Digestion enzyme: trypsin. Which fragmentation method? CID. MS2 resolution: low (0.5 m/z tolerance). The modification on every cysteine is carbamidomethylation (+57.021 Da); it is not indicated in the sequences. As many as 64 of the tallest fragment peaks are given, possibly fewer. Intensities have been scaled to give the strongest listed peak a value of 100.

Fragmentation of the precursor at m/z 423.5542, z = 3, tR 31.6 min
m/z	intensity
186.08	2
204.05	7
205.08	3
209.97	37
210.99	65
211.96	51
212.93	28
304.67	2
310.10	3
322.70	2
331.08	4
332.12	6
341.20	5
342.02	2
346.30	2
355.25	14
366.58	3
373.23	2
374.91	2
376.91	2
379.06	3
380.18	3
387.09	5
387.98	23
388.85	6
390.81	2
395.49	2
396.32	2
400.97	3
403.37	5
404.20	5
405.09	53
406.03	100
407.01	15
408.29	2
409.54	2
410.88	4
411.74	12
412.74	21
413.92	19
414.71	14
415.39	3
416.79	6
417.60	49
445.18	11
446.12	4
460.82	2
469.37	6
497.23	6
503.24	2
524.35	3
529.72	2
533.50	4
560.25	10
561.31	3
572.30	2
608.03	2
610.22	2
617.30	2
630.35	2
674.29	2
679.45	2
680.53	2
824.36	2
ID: IHLEDTDIQGK (confidence 0.99)
PTMs: none
Chemical formula: C54H89N15O20
Precursor mass error: -0.0 ppm
Cleavages seen: 5 of 10
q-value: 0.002
Observed mass: 1267.641 Da
Interpreted peaks: [(204.05, "y(2)"), (332.12, "y(3)"), (445.18, "y(4)"), (560.25, "y(5)"), (331.08, "y(6)^2"), (355.25, "b(6)^2"), (824.36, "b(7)"), (412.74, "b(7)^2"), (469.37, "b(8)^2"), (417.60, "prec-18^3"), (446.12, "y(4) isotope"), (561.31, "y(5) isotope")]